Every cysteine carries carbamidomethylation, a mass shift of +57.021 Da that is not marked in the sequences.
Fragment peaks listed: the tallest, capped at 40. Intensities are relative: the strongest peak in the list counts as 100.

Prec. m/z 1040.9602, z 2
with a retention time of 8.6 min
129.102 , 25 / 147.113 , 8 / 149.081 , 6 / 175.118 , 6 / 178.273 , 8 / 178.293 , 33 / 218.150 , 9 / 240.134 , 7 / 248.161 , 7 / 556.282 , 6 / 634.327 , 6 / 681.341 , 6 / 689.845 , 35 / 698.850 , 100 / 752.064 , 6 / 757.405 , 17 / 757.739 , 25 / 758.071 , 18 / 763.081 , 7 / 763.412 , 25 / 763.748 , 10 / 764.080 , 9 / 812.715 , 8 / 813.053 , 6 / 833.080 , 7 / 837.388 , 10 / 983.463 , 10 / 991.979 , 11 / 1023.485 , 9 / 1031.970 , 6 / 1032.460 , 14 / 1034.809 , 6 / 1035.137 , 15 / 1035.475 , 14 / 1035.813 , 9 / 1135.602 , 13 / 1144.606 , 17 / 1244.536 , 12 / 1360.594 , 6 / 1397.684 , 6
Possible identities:
1) ITEEQREENDSGTGGMEAK [low]
Measured neutral mass: 2079.906 Da
Annotated peaks: 129.102: y(1)-H2O | 1032.460: prec-NH3^2 | 1244.536: b(10) | 837.388: y(9) | 218.150: y(2) | 147.113: y(1) | 1031.970: prec-H2O^2

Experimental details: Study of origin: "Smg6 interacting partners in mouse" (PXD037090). Sample origin: Mus musculus. Recorded for this sample: material: chromatoid body from testis; genotype: Smg6 germ-cell conditional knockout (Ngn3-Cre); extract: DDX4 immunoprecipitation (chromatoid body isolation). Proteolysis: trypsin. MS instrument: LTQ Orbitrap Elite | fragmentation: HCD.